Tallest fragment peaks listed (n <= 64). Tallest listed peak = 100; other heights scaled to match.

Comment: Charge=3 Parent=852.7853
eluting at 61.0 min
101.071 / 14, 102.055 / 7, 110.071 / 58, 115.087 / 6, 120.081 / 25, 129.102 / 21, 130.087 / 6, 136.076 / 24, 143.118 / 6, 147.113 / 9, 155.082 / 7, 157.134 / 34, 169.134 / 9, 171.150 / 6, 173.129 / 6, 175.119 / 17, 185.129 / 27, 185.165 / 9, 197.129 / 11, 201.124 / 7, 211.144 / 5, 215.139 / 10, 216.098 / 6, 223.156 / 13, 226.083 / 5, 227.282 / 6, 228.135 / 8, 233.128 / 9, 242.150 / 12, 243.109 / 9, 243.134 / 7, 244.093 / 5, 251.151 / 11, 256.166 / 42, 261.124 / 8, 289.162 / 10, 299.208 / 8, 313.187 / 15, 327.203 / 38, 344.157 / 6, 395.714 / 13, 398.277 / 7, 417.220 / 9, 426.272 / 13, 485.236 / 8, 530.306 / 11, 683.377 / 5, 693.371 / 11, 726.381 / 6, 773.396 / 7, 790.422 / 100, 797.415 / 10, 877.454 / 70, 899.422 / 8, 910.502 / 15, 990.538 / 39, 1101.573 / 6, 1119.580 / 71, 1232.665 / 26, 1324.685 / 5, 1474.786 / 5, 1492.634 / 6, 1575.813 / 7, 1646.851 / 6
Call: AIAAVGAENIATNQIELSPYLQNR
Posterior probability: 99%
PTMs: none
Calculated monoisotopic mass: 2555.3344 Da
Bonds covered: 18 of 23
Order not fixed by the main ion series: A1-I2, G6-E8, T12-Q14
Peak identities: 101.071 (immonium Q) | 102.055 (immonium E) | 136.076 (immonium Y) | 157.134 (a2) | 173.129 (int. LS-CO) | 175.119 (y1) | 185.129 (b2) | 201.124 (int. LS) | 215.139 (int. IE-CO) | 216.098 (int. TN) | 226.083 (int. EN-H2O) | 228.135 (int. NI) | 233.128 (int. PY-CO) | 242.150 (int. QI) | 243.109 (int. NQ) | 243.134 (int. IE) | 244.093 (int. EN) | 256.166 (b3) | 261.124 (int. PY) | 289.162 (y2) | 299.208 (a4) | 327.203 (b4) | 344.157 (int. TNQ) | 395.714 (y6^2+) | 398.277 (a5) | 417.220 (y3) | 426.272 (b5) | 485.236 (int. NQIE) | 530.306 (y4) | 683.377 (b8) | 693.371 (y5) | 773.396 (y6-NH3) | 790.422 (y6) | 797.415 (b9) | 877.454 (y7) | 910.502 (b10) | 990.538 (y8) | 1101.573 (y9-H2O) | 1119.580 (y9) | 1232.665 (y10) | 1324.685 (b14) | 1575.813 (y13) | 1646.851 (y14)

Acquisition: Proteolysis: trypsin. The fragments were produced by HCD.